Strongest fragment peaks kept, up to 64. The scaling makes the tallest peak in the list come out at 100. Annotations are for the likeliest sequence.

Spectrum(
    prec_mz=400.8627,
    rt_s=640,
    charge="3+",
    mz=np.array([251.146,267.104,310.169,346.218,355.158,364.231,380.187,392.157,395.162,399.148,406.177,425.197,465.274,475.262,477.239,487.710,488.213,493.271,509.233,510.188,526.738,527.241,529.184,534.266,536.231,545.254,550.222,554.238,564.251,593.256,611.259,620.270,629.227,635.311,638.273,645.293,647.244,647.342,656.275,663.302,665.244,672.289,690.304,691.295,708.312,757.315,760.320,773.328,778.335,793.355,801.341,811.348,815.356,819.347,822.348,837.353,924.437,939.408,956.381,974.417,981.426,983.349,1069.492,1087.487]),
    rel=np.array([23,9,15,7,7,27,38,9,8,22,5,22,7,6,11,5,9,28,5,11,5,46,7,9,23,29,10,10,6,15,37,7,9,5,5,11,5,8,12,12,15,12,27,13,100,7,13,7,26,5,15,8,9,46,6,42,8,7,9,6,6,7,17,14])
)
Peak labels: 310.17 y(2) +KY, 425.20 y(3) +D, 554.24 y(4) +E, 611.26 y(5) +G, 708.31 y(6) +P, 837.35 y(7) +E, 974.42 y(8) +H, 487.71 y(8)^2+, 1087.49 y(9) +L, 364.23 b(3) +ILH, 493.27 b(4) +E, 647.34 b(6) +PG, 536.23 y(4)-H2O, 593.26 y(5)-H2O, 690.30 y(6)-H2O, 819.35 y(7)-H2O, 1069.49 y(9)-H2O, 346.22 b(3)-H2O, 475.26 b(4)-H2O, 465.27 a(4), 251.15 int LH, 267.10 int HE, 380.19 int LHE, 399.15 int PGED, 477.24 int LHEP, 527.24 int PGEDK
Likeliest peptide: ILHEPGEDKY (prob. 99%)
PTMs: none
Formula: C54H81N13O18
Matched intensity: 63%
Cleavages seen: 8 of 9
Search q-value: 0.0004
Protein's organism: Homo sapiens
Observed mass: 1199.566 Da
Order not shown by the fragments: K9-Y10

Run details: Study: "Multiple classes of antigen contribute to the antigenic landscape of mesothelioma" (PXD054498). Derived from Homo sapiens. Sample conditions: material: pleural effusion cells; clinical group: epithelioid malignant pleural mesothelioma; extract: HLA class I peptides (W6/32 immunoprecipitation). Digestion enzyme: none used. The experiment used Bruker Daltonics timsTOF series as its mass spectrometer.